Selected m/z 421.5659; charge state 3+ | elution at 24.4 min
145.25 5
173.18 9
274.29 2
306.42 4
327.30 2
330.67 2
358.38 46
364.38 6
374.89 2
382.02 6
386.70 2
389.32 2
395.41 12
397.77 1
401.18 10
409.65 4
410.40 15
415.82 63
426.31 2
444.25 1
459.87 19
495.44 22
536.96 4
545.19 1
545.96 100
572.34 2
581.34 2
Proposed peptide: TATAVAHC[Carbamidomethyl]K[TMTpro]
Estimated probability: 0.99
Other contenders: none found
Molecular formula: C47[13C]7H92N14[15N]2O16S; Explained intensity: 86%; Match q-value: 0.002; Species: Homo sapiens; Order not shown by the fragments: T1-A2, A6-H7, C8-K9
Interpreted peaks:
145.25 5 a(2)
173.18 9 b(2) or b(4) 2+
274.29 2 ?
306.42 4 y(2) 2+
327.30 2 ?
330.67 2 y(6) 3+
358.38 46 y(7)-H2O 3+
364.38 6 y(7) 3+
374.89 2 ?
382.02 6 ?
386.70 2 ?
389.32 2 ?
395.41 12 ?
397.77 1 ?
401.18 10 ?
409.65 4 ?
410.40 15 y(4) 2+
415.82 63 precursor-H2O 3+
426.31 2 ?
444.25 1 b(5)
459.87 19 y(5) 2+
495.44 22 y(6) 2+
536.96 4 y(7)-H2O 2+
545.19 1 ?
545.96 100 y(7) 2+
572.34 2 ?
581.34 2 ?

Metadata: Sample species: Homo sapiens. OOPS (AGPC phase partition) interfaces and inputs solubilised in RapiGest, reduced, alkylated, trypsin digested, TMTpro labelled, high-pH reverse-phase fractionated; nano-LC C18 on Orbitrap Eclipse, DDA with TMT MS2/MS3. Experimental condition: material: cultured cells; mixed conditions: mesothelioma patient-derived cell lines 7T, 8T, 13T and healthy primary control cells. The proteins were cleaved with trypsin. Fragmentation by CID. Fragment tolerance: 0.5 m/z.